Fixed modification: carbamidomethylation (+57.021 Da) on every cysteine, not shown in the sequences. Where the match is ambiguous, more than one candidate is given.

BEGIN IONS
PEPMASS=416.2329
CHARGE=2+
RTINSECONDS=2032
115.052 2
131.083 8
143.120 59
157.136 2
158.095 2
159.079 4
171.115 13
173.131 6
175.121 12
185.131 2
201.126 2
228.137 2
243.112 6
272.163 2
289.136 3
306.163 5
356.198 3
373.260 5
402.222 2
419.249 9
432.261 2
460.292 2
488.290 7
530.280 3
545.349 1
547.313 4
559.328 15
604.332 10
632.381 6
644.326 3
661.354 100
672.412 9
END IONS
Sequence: GLGGQLMR [0.99]
Modifications: none
Chemical formula: C34H62N12O10S
Error: +9.6 ppm
Share of listed intensity explained: 76%
Backbone bonds with an ion: 6 of 7
Protein match: Tubulin-specific chaperone D (TBCD, Q9BTW9)
Position in protein: 670-677
Order taken from the database: G1-L2
Annotation: 175.121 [y1+] | 306.163 [y2+] | 419.249 [y3+] | 547.313 [y4+] | 604.332 [y5+] | 661.354 [y6+] | 171.115 [b2+] | 228.137 [b3+] | 158.095 [y1-NH3+] | 289.136 [y2-NH3+] | 402.222 [y3-NH3+] | 530.280 [y4-NH3+] | 644.326 [y6-NH3+] | 143.120 [a2+] | 115.052 [int GG] | 243.112 [int GGQ] | 356.198 [int LGGQ]

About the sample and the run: The origin of the sample is Homo sapiens. Cleaved with trypsin. Dissociation method: HCD.